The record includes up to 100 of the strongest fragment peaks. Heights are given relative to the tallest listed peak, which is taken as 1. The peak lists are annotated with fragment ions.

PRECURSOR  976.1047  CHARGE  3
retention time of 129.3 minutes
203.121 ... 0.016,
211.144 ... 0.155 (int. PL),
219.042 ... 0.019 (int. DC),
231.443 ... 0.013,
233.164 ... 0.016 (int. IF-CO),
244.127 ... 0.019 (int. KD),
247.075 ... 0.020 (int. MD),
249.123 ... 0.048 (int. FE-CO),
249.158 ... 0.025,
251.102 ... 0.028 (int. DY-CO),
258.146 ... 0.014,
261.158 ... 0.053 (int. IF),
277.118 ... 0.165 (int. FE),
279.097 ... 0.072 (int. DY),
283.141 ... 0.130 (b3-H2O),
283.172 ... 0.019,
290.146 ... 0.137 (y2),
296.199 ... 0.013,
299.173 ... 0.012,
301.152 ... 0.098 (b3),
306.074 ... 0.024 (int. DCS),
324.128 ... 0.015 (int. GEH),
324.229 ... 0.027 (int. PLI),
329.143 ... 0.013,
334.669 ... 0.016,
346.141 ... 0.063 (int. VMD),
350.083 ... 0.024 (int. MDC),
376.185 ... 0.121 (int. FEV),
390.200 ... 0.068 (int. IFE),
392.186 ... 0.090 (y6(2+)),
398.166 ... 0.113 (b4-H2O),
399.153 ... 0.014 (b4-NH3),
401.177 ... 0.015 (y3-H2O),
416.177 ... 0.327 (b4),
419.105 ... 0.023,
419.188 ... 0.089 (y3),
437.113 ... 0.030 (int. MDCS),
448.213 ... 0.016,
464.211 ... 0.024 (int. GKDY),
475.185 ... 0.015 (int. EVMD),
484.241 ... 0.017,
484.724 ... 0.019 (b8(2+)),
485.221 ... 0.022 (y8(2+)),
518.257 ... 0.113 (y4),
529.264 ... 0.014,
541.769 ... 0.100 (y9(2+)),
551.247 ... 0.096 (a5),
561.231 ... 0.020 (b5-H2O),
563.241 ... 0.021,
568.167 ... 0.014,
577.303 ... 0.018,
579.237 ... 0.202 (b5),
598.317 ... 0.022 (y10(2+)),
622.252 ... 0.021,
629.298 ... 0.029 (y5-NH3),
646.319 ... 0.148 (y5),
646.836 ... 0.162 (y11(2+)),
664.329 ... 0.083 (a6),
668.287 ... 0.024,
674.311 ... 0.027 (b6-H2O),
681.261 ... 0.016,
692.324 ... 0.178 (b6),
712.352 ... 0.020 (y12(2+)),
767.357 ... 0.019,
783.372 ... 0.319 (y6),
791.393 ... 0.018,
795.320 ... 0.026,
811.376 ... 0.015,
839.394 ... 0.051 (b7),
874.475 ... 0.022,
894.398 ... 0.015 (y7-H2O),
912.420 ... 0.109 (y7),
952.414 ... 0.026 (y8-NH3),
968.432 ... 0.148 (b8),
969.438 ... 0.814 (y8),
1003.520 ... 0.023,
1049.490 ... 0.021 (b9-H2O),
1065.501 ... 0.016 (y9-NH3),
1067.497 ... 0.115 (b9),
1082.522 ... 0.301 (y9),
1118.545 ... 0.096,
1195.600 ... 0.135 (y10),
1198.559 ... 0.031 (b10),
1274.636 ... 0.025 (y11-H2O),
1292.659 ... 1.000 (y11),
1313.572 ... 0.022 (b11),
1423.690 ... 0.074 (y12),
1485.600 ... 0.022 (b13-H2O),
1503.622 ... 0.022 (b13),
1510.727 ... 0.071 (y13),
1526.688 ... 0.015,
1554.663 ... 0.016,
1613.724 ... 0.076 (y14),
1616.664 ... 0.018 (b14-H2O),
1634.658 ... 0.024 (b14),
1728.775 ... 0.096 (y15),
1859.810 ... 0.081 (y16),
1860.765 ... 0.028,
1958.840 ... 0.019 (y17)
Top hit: DGKDYIFEVMDCSMPLIGEHQVEDR
Assignment confidence: 99%
Close rivals: none close
Precursor mass error: -2.1 ppm
Explained intensity: 92%
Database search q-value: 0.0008
Measured neutral mass: 2925.292 Da
Residues the ladder does not order: D1-K3, D24-R25

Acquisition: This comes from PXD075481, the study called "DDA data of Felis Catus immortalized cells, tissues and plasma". The sample was prepared from Felis catus. Digestion enzyme: trypsin. Mass spectrometer Q Exactive HF, fragmentation HCD.